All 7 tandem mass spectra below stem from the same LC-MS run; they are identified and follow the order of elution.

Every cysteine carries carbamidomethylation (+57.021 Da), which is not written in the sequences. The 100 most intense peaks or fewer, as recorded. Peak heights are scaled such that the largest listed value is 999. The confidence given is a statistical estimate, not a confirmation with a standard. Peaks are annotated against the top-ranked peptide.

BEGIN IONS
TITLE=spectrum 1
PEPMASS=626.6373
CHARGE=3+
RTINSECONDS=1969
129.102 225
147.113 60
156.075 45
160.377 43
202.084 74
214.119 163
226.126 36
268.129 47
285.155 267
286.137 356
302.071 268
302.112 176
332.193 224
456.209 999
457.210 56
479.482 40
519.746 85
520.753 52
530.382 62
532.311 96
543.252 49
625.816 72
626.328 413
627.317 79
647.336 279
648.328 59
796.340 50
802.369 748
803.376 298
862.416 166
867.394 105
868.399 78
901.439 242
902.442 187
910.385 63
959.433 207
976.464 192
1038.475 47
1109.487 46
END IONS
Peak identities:
ion	m/z
y1	147.113
y3	332.193
y5	532.311
y6	647.336
y8	862.416
y9	976.464
b8	802.369
b9	901.439
y1-H2O	129.102
y9-NH3	959.433
b11-NH3 2+	543.252
internal NS	202.084
internal VN	214.119
b8 iso1	803.376
b9 iso1	902.442
Proposed sequence: GTIRGDSDVNSQDSIGQK via the M+1 peak - 90%

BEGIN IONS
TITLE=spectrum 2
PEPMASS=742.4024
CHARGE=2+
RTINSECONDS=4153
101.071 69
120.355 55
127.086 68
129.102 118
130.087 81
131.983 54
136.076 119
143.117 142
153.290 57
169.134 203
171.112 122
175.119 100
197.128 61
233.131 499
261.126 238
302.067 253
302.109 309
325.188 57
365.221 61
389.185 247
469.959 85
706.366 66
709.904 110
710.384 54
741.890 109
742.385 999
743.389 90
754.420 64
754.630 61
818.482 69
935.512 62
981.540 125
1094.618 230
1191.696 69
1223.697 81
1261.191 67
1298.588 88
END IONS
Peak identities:
ion	m/z
y8	981.540
y9	1094.618
b2	261.126
b3	389.185
y1-H2O	129.102
y1-NH3	130.087
b2-CH4SO	197.128
b3-CH4SO	325.188
a2	233.131
p-CH4SO 2+	709.904
immonium Q	101.071
immonium Y	136.076
Proposed sequence: M(+15.99)IQLYNTLTNKK via the M+1 peak - 85%

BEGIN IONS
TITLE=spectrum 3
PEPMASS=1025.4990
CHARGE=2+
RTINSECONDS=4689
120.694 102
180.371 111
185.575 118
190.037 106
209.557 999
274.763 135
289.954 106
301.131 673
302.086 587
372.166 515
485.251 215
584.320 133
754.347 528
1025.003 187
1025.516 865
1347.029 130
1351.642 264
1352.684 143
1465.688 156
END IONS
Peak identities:
ion	m/z
y12	1351.642
y13	1465.688
b2	301.131
b3	372.166
b4	485.251
b5	584.320
p 2+	1025.003
Proposed sequence: YHAIVNPDISLNEDSFSK via the M+1 peak - 90%

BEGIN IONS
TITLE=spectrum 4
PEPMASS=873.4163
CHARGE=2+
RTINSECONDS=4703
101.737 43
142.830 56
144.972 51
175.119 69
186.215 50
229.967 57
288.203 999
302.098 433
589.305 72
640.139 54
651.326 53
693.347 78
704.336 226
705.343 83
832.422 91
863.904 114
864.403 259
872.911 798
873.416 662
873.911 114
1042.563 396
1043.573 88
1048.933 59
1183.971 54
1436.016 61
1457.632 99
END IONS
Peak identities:
ion	m/z
y1	175.119
y2	288.203
y4	589.305
y5	704.336
y6	832.422
y8	1042.563
y11 2+	693.347
b12	1457.632
p-H2O 2+	863.904
p-NH3 2+	864.403
p 2+	872.911
y5 iso1	705.343
p 2+ iso1	873.416
p 2+ iso2	873.911
y8 iso1	1043.573
Proposed sequence: ETENNDPLKDWDLR via the M+1 peak - 99%

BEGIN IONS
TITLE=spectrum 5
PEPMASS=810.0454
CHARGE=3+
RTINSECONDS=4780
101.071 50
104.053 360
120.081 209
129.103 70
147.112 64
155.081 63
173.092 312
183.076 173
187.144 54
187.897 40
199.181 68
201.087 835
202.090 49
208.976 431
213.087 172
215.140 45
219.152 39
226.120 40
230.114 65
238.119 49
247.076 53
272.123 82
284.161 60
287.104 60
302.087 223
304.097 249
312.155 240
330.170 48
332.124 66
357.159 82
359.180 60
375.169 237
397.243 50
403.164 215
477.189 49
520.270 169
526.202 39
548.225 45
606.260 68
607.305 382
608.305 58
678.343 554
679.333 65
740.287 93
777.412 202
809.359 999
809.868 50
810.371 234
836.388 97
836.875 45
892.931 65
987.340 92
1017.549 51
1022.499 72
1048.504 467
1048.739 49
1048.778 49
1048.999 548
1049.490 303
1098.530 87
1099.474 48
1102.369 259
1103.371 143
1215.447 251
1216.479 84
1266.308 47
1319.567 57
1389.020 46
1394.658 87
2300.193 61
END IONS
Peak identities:
ion	m/z
y1	147.112
y5	520.270
y6	607.305
y7	678.343
y8	777.412
y11	1098.530
y16 2+	836.388
y17 2+	892.931
y20 2+	1048.504
b2	201.087
b3	332.124
y1-H2O	129.103
b2-H2O	183.076
b5-H2O	526.202
a2	173.092
internal PD	213.087
internal QT	230.114
internal PDV	312.155
immonium Q	101.071
immonium M	104.053
immonium F	120.081
b2 iso1	202.090
y6 iso1	608.305
y20 2+ iso1	1048.999
Proposed sequence: EAMPDVIGTHDYSSFVASGSQTK via the M+1 peak - 90%

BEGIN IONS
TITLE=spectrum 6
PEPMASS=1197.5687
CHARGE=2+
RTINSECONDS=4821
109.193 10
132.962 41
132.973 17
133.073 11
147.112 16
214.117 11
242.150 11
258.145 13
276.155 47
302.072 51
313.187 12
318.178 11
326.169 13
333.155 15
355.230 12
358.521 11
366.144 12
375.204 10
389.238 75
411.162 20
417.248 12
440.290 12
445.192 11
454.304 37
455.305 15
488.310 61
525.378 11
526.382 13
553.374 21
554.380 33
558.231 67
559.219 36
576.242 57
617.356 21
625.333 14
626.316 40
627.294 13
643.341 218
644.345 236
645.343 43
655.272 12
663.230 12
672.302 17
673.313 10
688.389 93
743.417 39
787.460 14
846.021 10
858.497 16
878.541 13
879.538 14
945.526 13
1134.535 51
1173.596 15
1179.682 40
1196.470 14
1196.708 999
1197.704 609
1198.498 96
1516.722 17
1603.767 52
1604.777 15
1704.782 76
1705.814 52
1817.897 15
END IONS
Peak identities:
ion	m/z
y1	147.112
y2	276.155
y3	389.238
y4	488.310
y5	617.356
y6	688.389
y7	787.460
y8	858.497
y9	945.526
y11	1173.596
y14	1516.722
y15	1603.767
y16	1704.782
y17	1817.897
b5	576.242
y2-H2O	258.145
b4-H2O	411.162
b5-H2O	558.231
b5-NH3	559.219
b6-NH3	672.302
internal AVA	242.150
internal ANF	333.155
internal NFI	375.204
y15 iso1	1604.777
Proposed sequence: ENANFITSNDNNNSAVAEVIEK via the M+1 peak - 99%

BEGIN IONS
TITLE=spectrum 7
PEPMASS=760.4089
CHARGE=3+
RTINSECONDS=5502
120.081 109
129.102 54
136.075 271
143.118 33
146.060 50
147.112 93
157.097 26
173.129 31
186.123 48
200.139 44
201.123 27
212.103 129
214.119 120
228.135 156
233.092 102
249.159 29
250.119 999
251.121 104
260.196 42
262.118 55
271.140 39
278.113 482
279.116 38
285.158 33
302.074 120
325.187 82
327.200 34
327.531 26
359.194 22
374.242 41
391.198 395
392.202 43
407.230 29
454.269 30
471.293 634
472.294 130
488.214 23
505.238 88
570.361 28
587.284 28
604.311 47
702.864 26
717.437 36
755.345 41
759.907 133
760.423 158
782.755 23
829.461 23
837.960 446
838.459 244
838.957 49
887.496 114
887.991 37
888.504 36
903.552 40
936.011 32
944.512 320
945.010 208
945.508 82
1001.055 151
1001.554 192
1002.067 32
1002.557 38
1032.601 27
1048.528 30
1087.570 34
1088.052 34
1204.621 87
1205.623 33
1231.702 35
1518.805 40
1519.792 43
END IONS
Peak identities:
ion	m/z
y1	147.112
y2	260.196
y3	374.242
y4	471.293
y5	570.361
y6	717.437
y11	1231.702
y14	1518.805
y16 2+	837.960
y17 2+	887.496
y18 2+	944.512
y19 2+	1001.055
b2	278.113
b3	391.198
b4	505.238
b5	604.311
y1-H2O	129.102
y4-NH3	454.269
y18-NH3 2+	936.011
b4-NH3	488.214
b5-NH3	587.284
a2	250.119
internal VG	157.097
internal KG	186.123
internal IN-CO	200.139
internal PN	212.103
internal NV	214.119
internal IN	228.135
internal NVG	271.140
internal PNI	325.187
internal INV	327.200
immonium F	120.081
immonium Y	136.075
a2 iso1	251.121
b2 iso1	279.116
b3 iso1	392.202
y4 iso1	472.294
y16 2+ iso1	838.459
y16 2+ iso2	838.957
y17 2+ iso1	887.991
y18 2+ iso1	945.010
y18 2+ iso2	945.508
y19 2+ iso1	1001.554
Proposed sequence: NYINVGVATDTDKGLFVPNIK via the M+1 peak - 99%

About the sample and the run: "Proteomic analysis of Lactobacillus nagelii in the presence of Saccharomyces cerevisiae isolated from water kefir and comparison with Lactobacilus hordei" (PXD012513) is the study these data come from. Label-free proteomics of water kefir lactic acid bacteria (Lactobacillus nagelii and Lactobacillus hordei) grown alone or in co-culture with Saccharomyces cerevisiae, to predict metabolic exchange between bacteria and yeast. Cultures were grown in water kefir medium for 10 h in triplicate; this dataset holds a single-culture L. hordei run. Sample details: organism: Liquorilactobacillus hordei; strain: TMW 1.1822; material: whole culture cells; treatment: none (single culture); time: 10 hour; medium: water kefir medium. The proteins underwent trypsin digestion. Instrument: Q Exactive HF (fragmentation by HCD).